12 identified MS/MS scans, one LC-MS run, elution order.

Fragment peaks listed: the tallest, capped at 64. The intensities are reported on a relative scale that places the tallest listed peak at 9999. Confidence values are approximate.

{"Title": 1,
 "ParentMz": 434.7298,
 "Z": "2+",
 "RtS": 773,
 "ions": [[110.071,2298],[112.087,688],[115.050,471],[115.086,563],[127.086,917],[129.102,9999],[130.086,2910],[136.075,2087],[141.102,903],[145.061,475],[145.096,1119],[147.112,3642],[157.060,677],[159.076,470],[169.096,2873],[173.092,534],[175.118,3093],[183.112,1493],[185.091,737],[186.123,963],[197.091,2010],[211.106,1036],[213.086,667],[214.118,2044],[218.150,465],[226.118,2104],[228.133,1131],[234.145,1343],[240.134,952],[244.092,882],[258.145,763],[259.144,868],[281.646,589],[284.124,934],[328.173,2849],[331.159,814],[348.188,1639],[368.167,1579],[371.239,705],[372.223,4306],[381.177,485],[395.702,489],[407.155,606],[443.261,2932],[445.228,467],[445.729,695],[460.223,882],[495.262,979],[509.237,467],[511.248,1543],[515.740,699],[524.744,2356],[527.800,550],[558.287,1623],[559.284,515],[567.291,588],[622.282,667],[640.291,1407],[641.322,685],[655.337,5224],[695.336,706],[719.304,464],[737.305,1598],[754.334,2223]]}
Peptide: VNPDAPQK [high]
Theoretical neutral mass: 867.4450 Da | Precursor mass error: +0.0 ppm | Intensity explained: 44% | Backbone bonds with an ion: 5 of 7 | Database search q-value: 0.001
Assignments: 129.10 = y1-H2O | 130.09 = y1-NH3 | 147.11 = y1 | 186.12 = a2 | 197.09 = b2-NH3 | 214.12 = b2 | 258.15 = y2-NH3 | 284.12 = int(PDA) | 328.17 = y6^2+ | 372.22 = y3 | 381.18 = int(PDAP) | 443.26 = y4 | 509.24 = int(PDAPQ) | 558.29 = y5 | 655.34 = y6

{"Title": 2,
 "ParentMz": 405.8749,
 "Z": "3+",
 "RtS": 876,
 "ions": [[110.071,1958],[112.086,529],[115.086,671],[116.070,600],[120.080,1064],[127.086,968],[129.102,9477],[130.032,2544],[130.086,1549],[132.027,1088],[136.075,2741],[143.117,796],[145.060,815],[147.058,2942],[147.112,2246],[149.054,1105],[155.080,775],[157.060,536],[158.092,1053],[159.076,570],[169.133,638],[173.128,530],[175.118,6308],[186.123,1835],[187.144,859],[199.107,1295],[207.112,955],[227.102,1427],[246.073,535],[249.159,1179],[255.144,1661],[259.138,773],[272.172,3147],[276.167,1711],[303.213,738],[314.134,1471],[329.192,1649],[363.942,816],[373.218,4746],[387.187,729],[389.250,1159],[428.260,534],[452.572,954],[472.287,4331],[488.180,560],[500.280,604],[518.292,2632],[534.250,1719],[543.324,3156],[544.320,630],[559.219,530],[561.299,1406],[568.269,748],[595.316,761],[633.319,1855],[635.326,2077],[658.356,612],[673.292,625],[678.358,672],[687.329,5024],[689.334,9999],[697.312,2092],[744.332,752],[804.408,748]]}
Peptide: GKPESC[+71.0371]AVTPR [fairly high]
Assignments: 112.09 = imm. R-NH3 | 158.09 = y1-NH3 | 175.12 = y1 | 186.12 = b2 | 255.14 = y2-NH3 | 272.17 = y2 | 314.13 = int(PES) | 373.22 = y3 | 472.29 = y4 | 488.18 = int(PESC[+71.0371]) | 543.32 = y5 | 559.22 = int(PESC[+71.0371]A) | 673.29 = b6 | 744.33 = b7 | 804.41 = y7

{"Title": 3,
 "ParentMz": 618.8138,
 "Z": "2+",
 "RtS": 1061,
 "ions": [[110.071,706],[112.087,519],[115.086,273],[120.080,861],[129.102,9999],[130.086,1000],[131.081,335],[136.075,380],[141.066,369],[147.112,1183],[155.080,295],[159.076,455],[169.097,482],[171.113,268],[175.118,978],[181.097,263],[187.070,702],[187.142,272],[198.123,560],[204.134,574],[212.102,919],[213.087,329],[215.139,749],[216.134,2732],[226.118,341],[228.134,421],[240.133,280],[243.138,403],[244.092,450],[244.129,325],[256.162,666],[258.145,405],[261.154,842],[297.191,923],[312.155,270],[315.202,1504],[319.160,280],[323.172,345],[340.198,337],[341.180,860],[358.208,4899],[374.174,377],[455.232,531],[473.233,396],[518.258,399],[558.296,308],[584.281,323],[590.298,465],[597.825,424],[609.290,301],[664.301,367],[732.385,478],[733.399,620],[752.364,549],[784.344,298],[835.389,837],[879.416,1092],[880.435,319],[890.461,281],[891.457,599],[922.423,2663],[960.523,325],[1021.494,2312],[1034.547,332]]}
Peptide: SKVSSQFDPNK [high]
Theoretical neutral mass: 1235.6146 Da | Precursor mass error: -1.3 ppm | Intensity explained: 65% | Backbone bonds with an ion: 7 of 10 | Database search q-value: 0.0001
Assignments: 120.08 = imm. F | 129.10 = y1-H2O | 130.09 = y1-NH3 | 147.11 = y1 | 198.12 = b2-H2O | 212.10 = int(PN) | 213.09 = int(DP) | 216.13 = b2 | 244.13 = y2-NH3 | 261.15 = y2 | 297.19 = b3-H2O | 315.20 = b3 | 340.20 = y3-H2O | 341.18 = y3-NH3 | 358.21 = y3 | 473.23 = y4 | 835.39 = y7 | 879.42 = b8 | 922.42 = y8 | 1021.49 = y9

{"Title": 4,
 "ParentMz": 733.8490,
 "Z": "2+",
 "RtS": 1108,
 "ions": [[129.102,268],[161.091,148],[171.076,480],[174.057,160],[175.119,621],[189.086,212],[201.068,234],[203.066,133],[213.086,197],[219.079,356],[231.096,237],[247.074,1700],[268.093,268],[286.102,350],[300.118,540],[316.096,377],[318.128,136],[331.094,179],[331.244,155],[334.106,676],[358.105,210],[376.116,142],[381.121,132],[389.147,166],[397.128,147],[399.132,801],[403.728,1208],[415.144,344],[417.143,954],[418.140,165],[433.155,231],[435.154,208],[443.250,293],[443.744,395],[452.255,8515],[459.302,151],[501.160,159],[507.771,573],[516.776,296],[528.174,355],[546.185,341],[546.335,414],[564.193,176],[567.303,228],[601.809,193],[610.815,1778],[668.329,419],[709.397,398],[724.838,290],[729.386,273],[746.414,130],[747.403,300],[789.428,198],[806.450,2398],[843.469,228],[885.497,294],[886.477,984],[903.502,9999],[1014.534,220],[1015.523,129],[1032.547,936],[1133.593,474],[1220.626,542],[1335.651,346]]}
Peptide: M[+15.9949]ASEELAC[+71.0371]KLER [fairly high]
Assignments: 175.12 = y1 | 201.07 = b2-H2O | 219.08 = b2 | 417.14 = b4-H2O | 435.15 = b4 | 443.25 = y7-H2O^2+ | 443.74 = y7-NH3^2+ | 452.26 = y7^2+ | 507.77 = y8-H2O^2+ | 516.78 = y8^2+ | 546.19 = b5-H2O | 564.19 = b5 | 724.84 = precursor-H2O^2+ | 885.50 = y7-H2O | 886.48 = y7-NH3 | 903.50 = y7 | 1014.53 = y8-H2O | 1015.52 = y8-NH3 | 1032.55 = y8

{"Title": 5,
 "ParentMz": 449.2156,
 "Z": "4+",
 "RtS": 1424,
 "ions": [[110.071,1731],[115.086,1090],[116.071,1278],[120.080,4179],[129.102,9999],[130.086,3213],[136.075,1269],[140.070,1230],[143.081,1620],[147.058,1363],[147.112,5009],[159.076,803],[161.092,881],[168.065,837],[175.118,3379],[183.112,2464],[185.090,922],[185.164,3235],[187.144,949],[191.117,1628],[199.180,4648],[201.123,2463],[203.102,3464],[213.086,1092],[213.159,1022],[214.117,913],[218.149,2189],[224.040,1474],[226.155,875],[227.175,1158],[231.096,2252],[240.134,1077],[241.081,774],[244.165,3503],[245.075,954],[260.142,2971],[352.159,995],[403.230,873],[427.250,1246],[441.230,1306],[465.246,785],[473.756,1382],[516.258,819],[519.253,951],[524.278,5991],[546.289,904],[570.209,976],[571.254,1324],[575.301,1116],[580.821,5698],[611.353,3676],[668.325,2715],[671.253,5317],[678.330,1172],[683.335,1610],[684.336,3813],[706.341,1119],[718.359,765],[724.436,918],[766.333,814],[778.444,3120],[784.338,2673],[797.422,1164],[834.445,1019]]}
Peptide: TEEVDEEKKMVEEAK [high]
Theoretical neutral mass: 1792.8401 Da | Precursor mass error: -3.8 ppm | Intensity explained: 27% | Backbone bonds with an ion: 7 of 14 | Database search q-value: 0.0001
Assignments: 129.10 = y1-H2O | 130.09 = y1-NH3 | 147.11 = y1 | 201.12 = y2-NH3 | 203.10 = a2 | 213.09 = b2-H2O | 218.15 = y2 | 231.10 = b2 | 546.29 = y9^2+ | 575.30 = y5 | 668.33 = y11^2+ | 706.34 = y6

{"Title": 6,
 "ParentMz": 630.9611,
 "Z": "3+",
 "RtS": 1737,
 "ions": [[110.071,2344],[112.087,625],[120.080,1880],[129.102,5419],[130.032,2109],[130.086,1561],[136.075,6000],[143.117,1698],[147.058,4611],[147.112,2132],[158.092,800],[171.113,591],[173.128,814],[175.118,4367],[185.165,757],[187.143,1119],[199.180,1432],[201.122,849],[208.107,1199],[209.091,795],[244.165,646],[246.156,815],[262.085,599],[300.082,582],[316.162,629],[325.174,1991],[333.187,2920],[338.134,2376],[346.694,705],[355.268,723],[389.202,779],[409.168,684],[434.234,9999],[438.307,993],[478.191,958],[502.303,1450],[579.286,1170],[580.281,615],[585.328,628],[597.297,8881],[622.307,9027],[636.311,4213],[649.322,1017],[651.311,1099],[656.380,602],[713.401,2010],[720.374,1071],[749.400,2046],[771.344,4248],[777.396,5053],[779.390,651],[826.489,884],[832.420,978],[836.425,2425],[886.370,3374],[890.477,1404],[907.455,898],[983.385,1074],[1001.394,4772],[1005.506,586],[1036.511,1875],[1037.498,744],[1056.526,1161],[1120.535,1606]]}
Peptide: KLLM[+15.9949]M[+15.9949]AGIDDC[+71.0371]YTSAR [fairly high]
Assignments: 112.09 = imm. R-NH3 | 136.08 = imm. Y | 143.12 = int(GI-CO) | 158.09 = y1-NH3 | 171.11 = int(GI) | 175.12 = y1 | 246.16 = y2 | 316.16 = y3-NH3 | 325.17 = b5^2+ | 333.19 = y3 | 355.27 = b3 | 389.20 = b7^2+ | 434.23 = y4 | 438.31 = b4-CH4SO | 502.30 = b4 | 579.29 = y5-H2O | 597.30 = y5 | 656.38 = b6-CH4SO | 713.40 = b7-CH4SO | 720.37 = b6 | 749.40 = a7 | 771.34 = y6 | 777.40 = b7 | 886.37 = y7 | 890.48 = b8 | 983.39 = y8-H2O | 1001.39 = y8 | 1005.51 = b9 | 1120.54 = b10

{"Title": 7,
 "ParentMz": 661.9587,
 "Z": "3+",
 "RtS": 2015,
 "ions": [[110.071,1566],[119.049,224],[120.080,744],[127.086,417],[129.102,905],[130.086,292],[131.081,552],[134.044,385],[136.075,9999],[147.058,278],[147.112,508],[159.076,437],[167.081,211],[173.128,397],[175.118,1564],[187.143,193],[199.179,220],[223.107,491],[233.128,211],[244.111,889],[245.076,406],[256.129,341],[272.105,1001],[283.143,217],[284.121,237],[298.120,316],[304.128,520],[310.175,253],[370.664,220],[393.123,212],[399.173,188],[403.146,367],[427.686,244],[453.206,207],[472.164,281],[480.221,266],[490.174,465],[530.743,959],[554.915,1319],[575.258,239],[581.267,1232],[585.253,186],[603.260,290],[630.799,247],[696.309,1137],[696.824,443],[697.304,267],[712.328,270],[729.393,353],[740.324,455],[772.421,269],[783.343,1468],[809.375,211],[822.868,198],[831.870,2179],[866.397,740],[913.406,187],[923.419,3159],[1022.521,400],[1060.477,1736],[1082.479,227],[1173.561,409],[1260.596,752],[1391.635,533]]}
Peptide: ASYPC[+71.0371]MSLHGGIDQYDR [fairly high]
Assignments: 110.07 = imm. H | 131.08 = a2 | 136.08 = imm. Y | 159.08 = b2 | 175.12 = y1 | 244.11 = int(PC[+71.0371]-CO) | 272.11 = int(PC[+71.0371]) | 304.13 = b3-H2O | 393.12 = int(C[+71.0371]MS) | 403.15 = int(PC[+71.0371]M) | 453.21 = y3 | 490.17 = int(PC[+71.0371]MS) | 530.74 = y9^2+ | 554.92 = y14^3+ | 581.27 = y4 | 603.26 = int(PC[+71.0371]MSL) | 630.80 = y11^2+ | 740.32 = int(PC[+71.0371]MSLH) | 783.34 = y13^2+ | 809.38 = y6 | 822.87 = y14-H2O^2+ | 831.87 = y14^2+ | 866.40 = y7 | 913.41 = y15^2+ | 923.42 = y8 | 1060.48 = y9 | 1173.56 = y10 | 1260.60 = y11 | 1391.64 = y12

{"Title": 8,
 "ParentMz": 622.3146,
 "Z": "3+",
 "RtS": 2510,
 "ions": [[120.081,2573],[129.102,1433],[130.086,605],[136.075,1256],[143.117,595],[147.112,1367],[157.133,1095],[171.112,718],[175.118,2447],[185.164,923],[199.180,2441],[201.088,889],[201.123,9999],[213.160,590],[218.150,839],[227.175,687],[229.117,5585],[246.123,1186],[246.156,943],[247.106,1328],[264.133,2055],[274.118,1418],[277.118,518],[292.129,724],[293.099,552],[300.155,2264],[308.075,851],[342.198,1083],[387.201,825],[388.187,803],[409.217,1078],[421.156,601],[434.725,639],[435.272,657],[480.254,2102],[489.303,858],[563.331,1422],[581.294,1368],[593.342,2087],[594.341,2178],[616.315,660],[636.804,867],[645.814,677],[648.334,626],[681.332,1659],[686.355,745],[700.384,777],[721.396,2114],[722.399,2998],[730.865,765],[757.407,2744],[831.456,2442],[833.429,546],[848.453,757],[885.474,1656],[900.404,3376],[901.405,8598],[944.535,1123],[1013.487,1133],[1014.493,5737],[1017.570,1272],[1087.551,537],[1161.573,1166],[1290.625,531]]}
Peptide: QYIVAEFEQGHQFLR [high]
Theoretical neutral mass: 1863.9268 Da | Precursor mass error: -2.6 ppm | Intensity explained: 35% | Backbone bonds with an ion: 12 of 14 | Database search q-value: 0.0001
Assignments: 120.08 = imm. F | 136.08 = imm. Y | 175.12 = y1 | 264.13 = a2 | 274.12 = b2-H2O | 292.13 = b2 | 300.16 = int(VAE) | 387.20 = b3-H2O | 388.19 = b3-NH3 | 434.73 = y7-NH3^2+ | 435.27 = y3 | 563.33 = y4 | 581.29 = y9^2+ | 616.32 = precursor-H2O^3+ | 636.80 = y10-H2O^2+ | 645.81 = y10^2+ | 681.33 = y11^2+ | 686.36 = b6-H2O | 700.38 = y5 | 730.87 = y12^2+ | 757.41 = y6 | 833.43 = b7-H2O | 885.47 = y7 | 1014.49 = y8 | 1161.57 = y9 | 1290.63 = y10

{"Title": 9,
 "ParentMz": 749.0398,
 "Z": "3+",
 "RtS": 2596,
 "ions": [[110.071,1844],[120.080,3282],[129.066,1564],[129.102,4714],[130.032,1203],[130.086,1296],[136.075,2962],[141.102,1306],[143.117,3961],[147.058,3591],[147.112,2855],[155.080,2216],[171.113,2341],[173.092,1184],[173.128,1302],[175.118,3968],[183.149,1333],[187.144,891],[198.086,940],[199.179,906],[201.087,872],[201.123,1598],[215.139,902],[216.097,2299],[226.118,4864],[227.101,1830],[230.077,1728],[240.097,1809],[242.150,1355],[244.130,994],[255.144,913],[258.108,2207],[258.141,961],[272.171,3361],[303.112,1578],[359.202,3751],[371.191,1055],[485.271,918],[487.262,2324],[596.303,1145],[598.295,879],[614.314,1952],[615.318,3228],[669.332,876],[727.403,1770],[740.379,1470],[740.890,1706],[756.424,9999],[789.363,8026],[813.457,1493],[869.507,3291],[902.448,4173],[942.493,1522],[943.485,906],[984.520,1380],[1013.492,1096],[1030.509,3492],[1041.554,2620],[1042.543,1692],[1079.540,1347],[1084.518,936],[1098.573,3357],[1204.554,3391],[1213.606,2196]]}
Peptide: ATALQEISQVC[+71.0371]QLC[+71.0371]QQSPR [fairly high]
Assignments: 155.08 = b2-H2O | 173.09 = b2 | 173.13 = int(IS-CO) | 175.12 = y1 | 198.09 = int(SQ-H2O) | 201.12 = int(IS) | 216.10 = int(SQ) | 226.12 = b3-H2O | 240.10 = int(QE-H2O) | 242.15 = int(LQ) | 244.13 = b3 | 255.14 = y2-NH3 | 258.11 = int(QE) | 272.17 = y2 | 303.11 = int(C[+71.0371]Q) | 359.20 = y3 | 371.19 = int(LQE) | 485.27 = b5 | 487.26 = y4 | 596.30 = b6-H2O | 598.30 = y5-NH3 | 614.31 = b6 | 615.32 = y5 | 727.40 = b7 | 789.36 = y6 | 902.45 = y7 | 942.49 = b9 | 1013.49 = y8-NH3 | 1030.51 = y8 | 1041.55 = b10 | 1204.55 = y9

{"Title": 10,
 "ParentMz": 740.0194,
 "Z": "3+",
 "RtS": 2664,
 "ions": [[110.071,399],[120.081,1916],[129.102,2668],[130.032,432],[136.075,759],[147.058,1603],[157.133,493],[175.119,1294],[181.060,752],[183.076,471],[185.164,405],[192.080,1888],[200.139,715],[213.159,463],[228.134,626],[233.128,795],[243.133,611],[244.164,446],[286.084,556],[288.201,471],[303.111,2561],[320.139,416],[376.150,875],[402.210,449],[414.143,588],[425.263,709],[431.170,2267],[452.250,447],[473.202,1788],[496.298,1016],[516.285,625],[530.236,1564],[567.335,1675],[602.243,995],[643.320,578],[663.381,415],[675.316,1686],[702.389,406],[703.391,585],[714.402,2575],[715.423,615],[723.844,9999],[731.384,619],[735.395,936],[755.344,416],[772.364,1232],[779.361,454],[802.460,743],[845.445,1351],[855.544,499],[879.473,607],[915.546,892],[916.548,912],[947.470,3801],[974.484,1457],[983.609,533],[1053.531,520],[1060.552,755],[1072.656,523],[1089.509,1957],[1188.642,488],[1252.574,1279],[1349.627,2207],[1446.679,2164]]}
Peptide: C[+71.0371]QQVLEPPYDEMFAAHLR [fairly high]
Assignments: 110.07 = imm. H | 120.08 = imm. F | 136.08 = imm. Y | 147.06 = a1 | 175.12 = y1 | 185.16 = int(VL-CO) | 200.14 = int(QV-CO) | 213.16 = int(VL) | 228.13 = int(QV) | 243.13 = int(LE) | 286.08 = b2-NH3 | 288.20 = y2 | 303.11 = b2 | 376.15 = int(PYD) | 414.14 = b3-NH3 | 425.26 = y3 | 431.17 = b3 | 473.20 = int(PPYD) | 496.30 = y4 | 530.24 = b4 | 567.34 = y5 | 602.24 = int(PPYDE) | 643.32 = b5 | 675.32 = y11^2+ | 714.40 = y6 | 723.84 = y12^2+ | 755.34 = b6-NH3 | 772.36 = b6 | 779.36 = y13-H2O^2+ | 845.45 = y7 | 974.48 = y8 | 1089.51 = y9 | 1252.57 = y10 | 1349.63 = y11 | 1446.68 = y12

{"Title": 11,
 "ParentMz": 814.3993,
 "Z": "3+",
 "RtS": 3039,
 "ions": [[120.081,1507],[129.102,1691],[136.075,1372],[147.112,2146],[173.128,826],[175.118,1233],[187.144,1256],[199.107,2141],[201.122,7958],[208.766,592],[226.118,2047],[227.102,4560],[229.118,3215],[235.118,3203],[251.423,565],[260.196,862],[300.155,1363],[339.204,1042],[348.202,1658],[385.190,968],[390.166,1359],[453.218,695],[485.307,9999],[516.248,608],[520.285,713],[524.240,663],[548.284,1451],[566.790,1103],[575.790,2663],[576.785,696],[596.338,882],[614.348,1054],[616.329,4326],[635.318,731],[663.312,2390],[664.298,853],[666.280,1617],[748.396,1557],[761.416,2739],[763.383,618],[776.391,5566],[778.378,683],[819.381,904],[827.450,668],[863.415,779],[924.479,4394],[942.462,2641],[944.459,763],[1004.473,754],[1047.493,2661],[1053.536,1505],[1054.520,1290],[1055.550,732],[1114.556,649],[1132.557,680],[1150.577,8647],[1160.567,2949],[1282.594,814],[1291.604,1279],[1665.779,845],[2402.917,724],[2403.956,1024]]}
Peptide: DIAEPHIPC[+71.0371]LMPEYFEPQIK [fairly high]
Assignments: 120.08 = imm. F | 129.10 = y1-H2O | 136.08 = imm. Y | 147.11 = y1 | 199.11 = int(EP-CO) | 201.12 = a2 | 226.12 = int(PQ) | 227.10 = int(EP) | 229.12 = b2 | 235.12 = int(PH) | 260.20 = y2 | 300.16 = b3 | 339.20 = int(PQI) | 348.20 = int(PHI) | 385.19 = int(IPC[+71.0371]) | 390.17 = int(PEY) | 485.31 = y4 | 566.79 = y9-H2O^2+ | 575.79 = y9^2+ | 596.34 = y5-H2O | 614.35 = y5 | 663.31 = b6 | 748.40 = a7 | 761.42 = y6 | 776.39 = b7 | 924.48 = y7 | 1047.49 = b9 | 1053.54 = y8 | 1132.56 = y9-H2O | 1150.58 = y9 | 1160.57 = b10 | 1291.60 = b11 | 1665.78 = y13

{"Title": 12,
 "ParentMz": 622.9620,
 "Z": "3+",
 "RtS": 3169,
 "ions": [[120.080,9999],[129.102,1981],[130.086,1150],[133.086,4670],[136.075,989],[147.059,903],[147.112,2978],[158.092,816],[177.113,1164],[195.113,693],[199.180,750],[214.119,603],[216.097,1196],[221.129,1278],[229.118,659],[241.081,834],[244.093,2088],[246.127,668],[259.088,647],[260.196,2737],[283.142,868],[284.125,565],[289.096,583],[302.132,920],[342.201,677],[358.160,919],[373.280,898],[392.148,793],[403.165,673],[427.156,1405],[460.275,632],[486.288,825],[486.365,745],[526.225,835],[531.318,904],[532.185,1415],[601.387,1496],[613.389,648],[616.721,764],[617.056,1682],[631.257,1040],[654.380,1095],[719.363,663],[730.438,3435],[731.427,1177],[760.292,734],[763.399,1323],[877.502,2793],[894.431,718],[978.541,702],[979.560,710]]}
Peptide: NENC[+71.0371]VEETFEDLLLK [fairly high]
Assignments: 120.08 = imm. F | 129.10 = y1-H2O | 130.09 = y1-NH3 | 147.11 = y1 | 216.10 = a2 | 229.12 = int(VE) | 244.09 = b2 | 260.20 = y2 | 289.10 = int(NC[+71.0371]) | 342.20 = int(DLL) | 358.16 = int(VEE) | 373.28 = y3 | 403.17 = int(C[+71.0371]VE) | 486.37 = y4 | 532.19 = b4 | 601.39 = y5 | 631.26 = b5 | 730.44 = y6 | 760.29 = b6 | 877.50 = y7 | 978.54 = y8

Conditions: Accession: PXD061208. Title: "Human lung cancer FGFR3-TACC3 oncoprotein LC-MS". Taxon: Homo sapiens. Sample details: strain: A549; material: cell lysate immunoprecipitate; genotype: FGFR3 overexpression; extract: anti-FLAG immunoprecipitation. Enzyme: trypsin. Mass spectrometer: Orbitrap Exploris 480. Fragmentation method: HCD.